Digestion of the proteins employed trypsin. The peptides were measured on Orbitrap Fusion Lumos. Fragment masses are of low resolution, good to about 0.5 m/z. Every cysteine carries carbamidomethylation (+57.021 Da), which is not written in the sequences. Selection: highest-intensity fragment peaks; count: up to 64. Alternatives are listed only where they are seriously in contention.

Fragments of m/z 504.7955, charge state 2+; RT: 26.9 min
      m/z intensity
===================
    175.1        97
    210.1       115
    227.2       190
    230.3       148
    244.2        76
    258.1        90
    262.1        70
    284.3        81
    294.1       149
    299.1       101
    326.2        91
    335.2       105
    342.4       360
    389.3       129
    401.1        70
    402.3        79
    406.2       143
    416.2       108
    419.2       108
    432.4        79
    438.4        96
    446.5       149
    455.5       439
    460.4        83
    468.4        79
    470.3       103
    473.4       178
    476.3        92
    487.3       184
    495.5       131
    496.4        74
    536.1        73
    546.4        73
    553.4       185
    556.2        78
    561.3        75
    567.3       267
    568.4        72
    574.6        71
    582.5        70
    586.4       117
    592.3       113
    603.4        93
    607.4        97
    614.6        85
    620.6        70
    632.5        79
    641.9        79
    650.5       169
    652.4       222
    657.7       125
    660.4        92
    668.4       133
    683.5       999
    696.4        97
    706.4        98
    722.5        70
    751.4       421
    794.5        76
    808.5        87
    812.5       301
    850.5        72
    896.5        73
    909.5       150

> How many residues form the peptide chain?
9 amino acid residues.

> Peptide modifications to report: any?
No, nothing to report.

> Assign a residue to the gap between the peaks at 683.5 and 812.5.
gap=129.0; residue=glutamate (E); residue mass=129.0

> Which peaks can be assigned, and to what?
175.1 y1 | 402.3 y3 | 473.4 y4 | 586.4 y5 | 683.5 y6 | 342.4 y6 2+ | 812.5 y7 | 909.5 y8 | 455.5 y8 2+ | 326.2 b3 | 607.4 b6 | 706.4 b7 | 794.5 y7-H2O

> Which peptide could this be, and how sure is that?
VPEPIAVQR (confident)

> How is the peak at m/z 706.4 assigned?
Peak m/z 706.4 -> b7: the first 7 residues (VPEPIAV), charge 1+.

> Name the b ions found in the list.
b3, b6 and b7.